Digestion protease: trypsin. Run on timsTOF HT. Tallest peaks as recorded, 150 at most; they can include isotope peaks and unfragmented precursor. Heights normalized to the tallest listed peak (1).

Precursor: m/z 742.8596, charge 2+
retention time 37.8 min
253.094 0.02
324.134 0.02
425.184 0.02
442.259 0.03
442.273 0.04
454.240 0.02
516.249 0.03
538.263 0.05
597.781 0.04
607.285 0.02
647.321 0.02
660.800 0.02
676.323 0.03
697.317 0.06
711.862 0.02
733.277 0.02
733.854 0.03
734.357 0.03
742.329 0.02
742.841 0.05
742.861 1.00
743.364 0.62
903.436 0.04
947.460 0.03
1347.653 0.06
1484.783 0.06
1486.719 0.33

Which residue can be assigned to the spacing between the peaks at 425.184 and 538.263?
The match is leucine or isoleucine (L/I): gap 113.079, residue mass 113.084.

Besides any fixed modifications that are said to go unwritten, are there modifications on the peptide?
The answer is no.

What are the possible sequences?
HDATLHIDQYSGK - 0.99

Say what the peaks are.
y6	697.317
y8	947.460
y12	1347.653
b2	253.094
b3	324.134
b4	425.184
b5	538.263
b8	903.436
b9(2+)	516.249
b10(2+)	597.781
b12-H2O(2+)	660.800
precursor-H2O(2+)	733.854
precursor(2+)	742.861
precursor-H2O(2+) 13C	734.357
precursor(2+) 13C	743.364

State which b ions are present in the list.
b2, b3, b4, b5, b8, b9 and b10.

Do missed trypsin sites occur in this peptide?
No.

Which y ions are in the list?
y6, y8 and y12.

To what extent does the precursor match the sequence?
The theoretical m/z is 742.8601, which gives an error of -0.6 ppm.